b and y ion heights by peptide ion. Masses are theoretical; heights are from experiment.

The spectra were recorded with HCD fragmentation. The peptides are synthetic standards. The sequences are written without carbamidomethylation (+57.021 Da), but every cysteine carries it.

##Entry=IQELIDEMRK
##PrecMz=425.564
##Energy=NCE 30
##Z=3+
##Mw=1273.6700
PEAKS
{147.113, 22} = y1
{242.150, 16} = b2
{282.152, 3} = y4 2+
{303.214, 5} = y2
{339.666, 9} = y5 2+
{371.193, 26} = b3
{396.208, 20} = y6 2+
{434.254, 23} = y3
{452.750, 13} = y7 2+
{484.277, 6} = b4
{517.271, 12} = y8 2+
{563.297, 39} = y4
{581.300, 16} = y9 2+
{678.324, 100} = y5
{791.408, 44} = y6
{904.492, 22} = y7
{1033.535, 3} = y8

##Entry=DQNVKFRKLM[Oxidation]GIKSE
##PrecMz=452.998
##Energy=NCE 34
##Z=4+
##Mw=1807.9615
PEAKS
{148.060, 100} = y1
{235.092, 51} = y2
{244.093, 39} = b2
{340.668, 4} = y6 2+
{358.136, 6} = b3
{363.187, 37} = y3
{408.897, 33} = y10 3+
{444.738, 20} = b7 2+
{451.595, 32} = y11 3+
{476.271, 9} = y4
{482.934, 5} = b12 3+
{484.618, 47} = y12 3+
{522.633, 92} = y13 3+
{533.293, 26} = y5
{539.308, 14} = y9 2+
{554.643, 14} = b14 3+
{565.327, 9} = b9 2+
{612.842, 35} = y10 2+
{676.890, 43} = y11 2+
{726.424, 9} = y12 2+

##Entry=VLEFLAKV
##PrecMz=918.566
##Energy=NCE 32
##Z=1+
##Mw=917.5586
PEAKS
{213.160, 61} = b2
{246.181, 37} = y2
{317.218, 40} = y3
{342.202, 100} = b3
{430.302, 26} = y4
{489.271, 76} = b4
{577.371, 26} = y5
{602.355, 30} = b5
{673.392, 21} = b6
{706.413, 13} = y6
{801.487, 6} = b7
{819.497, 13} = y7

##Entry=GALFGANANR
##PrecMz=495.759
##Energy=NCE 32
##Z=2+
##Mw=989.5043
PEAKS
{129.066, 4} = b2
{175.119, 5} = y1
{242.150, 29} = b3
{289.162, 3} = y2
{360.199, 5} = y3
{375.188, 6} = y7 2+
{474.242, 12} = y4
{545.279, 16} = y5
{602.300, 100} = y6
{749.369, 59} = y7
{862.453, 4} = y8

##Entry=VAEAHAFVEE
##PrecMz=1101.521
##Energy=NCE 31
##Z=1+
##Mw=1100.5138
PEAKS
{171.113, 4} = b2
{277.103, 2} = y2
{300.155, 6} = b3
{371.193, 6} = b4
{376.171, 2} = y3
{508.251, 61} = b5
{579.289, 100} = b6
{726.357, 70} = b7
{731.336, 15} = y6
{802.373, 6} = y7
{825.425, 37} = b8
{931.416, 3} = y8
{954.468, 16} = b9
{1002.453, 1} = y9

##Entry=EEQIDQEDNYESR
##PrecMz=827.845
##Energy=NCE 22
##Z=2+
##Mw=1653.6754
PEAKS
{175.119, 5} = y1
{259.092, 4} = b2
{262.151, 20} = y2
{387.151, 39} = b3
{391.194, 18} = y3
{500.235, 16} = b4
{520.718, 3} = y8 2+
{554.257, 15} = y4
{578.231, 3} = y9 2+
{615.262, 9} = b5
{634.773, 4} = y10 2+
{668.300, 14} = y5
{698.802, 35} = y11 2+
{743.321, 9} = b6
{763.324, 3} = y12 2+
{783.327, 31} = y6
{872.363, 7} = b7
{912.369, 41} = y7
{987.390, 3} = b8
{1040.428, 34} = y8
{1101.433, 3} = b9
{1155.455, 100} = y9
{1264.496, 8} = b10
{1268.539, 31} = y10
{1393.539, 3} = b11
{1396.598, 5} = y11

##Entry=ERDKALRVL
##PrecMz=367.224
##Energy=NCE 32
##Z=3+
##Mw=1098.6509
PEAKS
{132.102, 8} = y1
{231.170, 4} = y2
{286.151, 10} = b2
{300.659, 11} = b5 2+
{350.247, 1} = y6 2+
{387.271, 54} = y3
{401.178, 27} = b3
{435.251, 14} = b7 2+
{484.785, 4} = b8 2+
{485.811, 3} = y8 2+
{500.355, 100} = y4
{529.273, 27} = b4
{571.393, 69} = y5
{600.310, 3} = b5
{699.488, 1} = y6
{713.394, 2} = b6

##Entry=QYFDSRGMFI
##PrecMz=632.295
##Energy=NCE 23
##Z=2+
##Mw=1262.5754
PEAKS
{132.102, 55} = y1
{279.170, 77} = y2
{292.129, 36} = b2
{486.734, 14} = y8 2+
{566.748, 27} = b9 2+
{710.365, 32} = y6
{825.392, 55} = y7
{972.461, 100} = y8
{985.420, 32} = b8

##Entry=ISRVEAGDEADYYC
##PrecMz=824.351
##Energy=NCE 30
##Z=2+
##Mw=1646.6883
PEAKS
{179.048, 100} = y1
{342.112, 97} = y2
{357.224, 5} = b3
{456.293, 4} = b4
{479.235, 8} = b9 2+
{505.175, 5} = y3
{514.754, 6} = b10 2+
{572.267, 23} = b11 2+
{585.336, 13} = b5
{653.799, 5} = b12 2+
{656.373, 8} = b6
{713.394, 4} = b7
{828.421, 21} = b8
{957.464, 14} = b9
{1028.501, 13} = b10
{1143.528, 99} = b11
{1306.591, 63} = b12
{1469.654, 21} = b13

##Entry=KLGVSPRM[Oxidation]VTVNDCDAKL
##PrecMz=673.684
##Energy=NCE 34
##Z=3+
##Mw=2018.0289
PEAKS
{132.102, 23} = y1
{242.186, 31} = b2
{260.197, 100} = y2
{331.234, 46} = y3
{398.276, 8} = b4
{446.261, 15} = y4
{543.310, 15} = b10 2+
{592.845, 15} = b11 2+
{606.292, 23} = y5
{649.866, 15} = b12 2+
{707.380, 23} = b13 2+
{767.871, 15} = y13 2+
{787.395, 8} = b14 2+
{811.387, 8} = y14 2+
{835.361, 8} = y7
{844.908, 23} = b15 2+
{880.427, 23} = b16 2+
{889.432, 38} = y16 2+
{945.974, 31} = y17 2+